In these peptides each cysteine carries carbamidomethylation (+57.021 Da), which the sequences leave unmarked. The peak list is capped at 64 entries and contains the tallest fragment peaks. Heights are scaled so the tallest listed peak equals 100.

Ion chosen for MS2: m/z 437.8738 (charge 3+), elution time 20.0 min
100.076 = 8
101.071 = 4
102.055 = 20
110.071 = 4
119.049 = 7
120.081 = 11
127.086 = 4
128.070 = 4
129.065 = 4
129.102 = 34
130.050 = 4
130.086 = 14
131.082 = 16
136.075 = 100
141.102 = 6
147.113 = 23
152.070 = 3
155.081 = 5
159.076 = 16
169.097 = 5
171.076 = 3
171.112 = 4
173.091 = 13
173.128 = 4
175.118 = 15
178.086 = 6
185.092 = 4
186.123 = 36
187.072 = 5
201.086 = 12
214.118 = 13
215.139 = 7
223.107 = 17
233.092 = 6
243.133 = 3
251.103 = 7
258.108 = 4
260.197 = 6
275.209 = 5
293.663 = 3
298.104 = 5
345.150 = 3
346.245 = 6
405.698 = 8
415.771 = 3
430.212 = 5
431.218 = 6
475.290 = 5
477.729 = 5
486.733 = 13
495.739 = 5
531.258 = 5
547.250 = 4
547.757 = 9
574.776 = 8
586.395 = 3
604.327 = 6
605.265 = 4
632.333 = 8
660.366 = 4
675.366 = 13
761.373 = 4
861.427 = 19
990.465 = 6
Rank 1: YSAEGEAEEAKK
How sure: 0.99
Modifications: none | Theoretical neutral mass: 1310.5990 Da | Mass error: +0.4 ppm | Cleavages seen: 10 of 11 | Order not fixed by the main ion series: G5-E6
Labelled peaks: 102.055 -> Imm-E, 129.102 -> y1-H2O, 130.086 -> y1-NH3, 131.082 -> int(SA-CO), 136.075 -> Imm-Y, 147.113 -> y1, 159.076 -> int(SA), 173.091 -> int(AE-CO), 187.072 -> int(EG), 201.086 -> int(AE), 223.107 -> a2, 233.092 -> b2-H2O, 251.103 -> b2, 258.108 -> int(AEG), 275.209 -> y2, 293.663 -> y5-H2O++, 346.245 -> y3, 431.218 -> y8++, 475.290 -> y4, 486.733 -> y9-H2O++, 495.739 -> y9++, 531.258 -> y10++, 574.776 -> y11++, 604.327 -> y5, 675.366 -> y6, 861.427 -> y8, 990.465 -> y9

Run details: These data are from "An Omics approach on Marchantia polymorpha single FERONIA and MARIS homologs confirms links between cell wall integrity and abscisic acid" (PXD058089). This one is from Marchantia polymorpha. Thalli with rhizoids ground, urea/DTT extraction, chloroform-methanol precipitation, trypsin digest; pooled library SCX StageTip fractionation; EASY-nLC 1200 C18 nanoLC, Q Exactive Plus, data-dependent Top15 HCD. Experimental condition: run type: fraction series; material: thallus with rhizoids; pooled conditions: Tak-1, Tak-2, Mpfer-1, Mpmri-1; extract: strong cation exchange fractionation; fraction: SCX fraction 7. Digestion enzyme: trypsin. Instrument: Q Exactive Plus (fragmentation by HCD).